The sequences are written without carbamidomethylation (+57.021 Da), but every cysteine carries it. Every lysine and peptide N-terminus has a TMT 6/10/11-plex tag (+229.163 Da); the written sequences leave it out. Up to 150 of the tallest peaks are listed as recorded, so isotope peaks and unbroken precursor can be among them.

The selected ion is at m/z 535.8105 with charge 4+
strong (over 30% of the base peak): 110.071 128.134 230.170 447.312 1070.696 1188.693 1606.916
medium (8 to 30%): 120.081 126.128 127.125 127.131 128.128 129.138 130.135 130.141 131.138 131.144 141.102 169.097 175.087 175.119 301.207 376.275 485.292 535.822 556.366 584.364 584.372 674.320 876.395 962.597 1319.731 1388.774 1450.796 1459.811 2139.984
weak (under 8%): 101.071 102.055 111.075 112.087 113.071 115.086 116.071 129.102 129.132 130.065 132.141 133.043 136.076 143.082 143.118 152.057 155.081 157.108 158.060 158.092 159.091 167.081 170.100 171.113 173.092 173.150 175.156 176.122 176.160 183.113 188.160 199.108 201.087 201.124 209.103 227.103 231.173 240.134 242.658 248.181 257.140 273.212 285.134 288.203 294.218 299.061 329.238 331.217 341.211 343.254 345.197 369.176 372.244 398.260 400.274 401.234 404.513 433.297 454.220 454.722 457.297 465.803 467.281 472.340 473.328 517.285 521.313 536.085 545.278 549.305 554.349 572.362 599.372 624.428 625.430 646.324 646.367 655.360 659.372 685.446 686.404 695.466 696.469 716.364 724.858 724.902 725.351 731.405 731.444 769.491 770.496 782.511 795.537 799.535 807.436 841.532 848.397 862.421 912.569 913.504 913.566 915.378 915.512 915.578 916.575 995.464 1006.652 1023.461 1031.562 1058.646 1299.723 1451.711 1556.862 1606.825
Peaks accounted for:
| m/z | ion |
|---|---|
| 175.119 | y1 +R |
| 288.203 | y2 +I |
| 799.535 | y5 +PKG |
| 400.274 | y5^2 |
| 962.597 | y6 +Y |
| 1188.693 | y8 +PE |
| 659.372 | y9^2 +E |
| 1388.774 | y10 +A |
| 1459.811 | y11 +A |
| 1556.862 | y12 +P |
| 301.207 | b1 +A |
| 398.260 | b2 +P |
| 485.292 | b3 +S |
| 584.364 | b4 +V |
| 157.108 | y1-18 |
| 158.092 | y1-17 |
| 782.511 | y5-17 |
| 1299.723 | y9-18 |
| 467.281 | b3-18 |
| 273.212 | a1 |
| 457.297 | a3 |
| 556.366 | a4 |
| 240.134 | PAA internal |
| 369.176 | PAAE internal |
| 102.055 | immonium E |
| 112.087 | immonium R-17 |
| 136.076 | immonium Y |
| 230.170 | intact tag |
| 126.128 | reporter |
| 127.125 | reporter |
| 127.131 | reporter |
| 128.128 | reporter |
| 128.134 | reporter |
| 129.132 | reporter |
| 129.138 | reporter |
| 130.135 | reporter |
| 130.141 | reporter |
| 131.138 | reporter |
| 131.144 | reporter |
| 132.141 | reporter 13C |
| 176.122 | y1 13C |
| 231.173 | intact tag 13C |
Top hit: APSVPAAEPEYPKGIR
ID confidence: high
Mods: only the fixed ones
Backbone bonds with an ion: 12 of 15
Protein match: Adenylate kinase 2, mitochondrial (AK2, P54819)
Position in protein: 2-17
Neutral mass: 2139.213 Da
Residues whose order the peaks leave open: P9-E10, P12-G14

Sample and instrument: Organism(s): Homo sapiens. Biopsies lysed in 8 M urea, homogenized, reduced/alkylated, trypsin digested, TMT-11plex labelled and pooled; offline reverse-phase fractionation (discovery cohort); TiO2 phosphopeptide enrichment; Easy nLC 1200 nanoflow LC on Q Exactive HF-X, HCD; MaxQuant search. Recorded for this sample: material: esophageal biopsy; multiplexed: Barrett's esophagus, paired adjacent normal and non-Barrett's control biopsies. The sample was digested using trypsin. Spectra were acquired on Q Exactive HF-X. Multiply charged fragments may be listed at their singly charged m/z, since the data were charge-deconvoluted.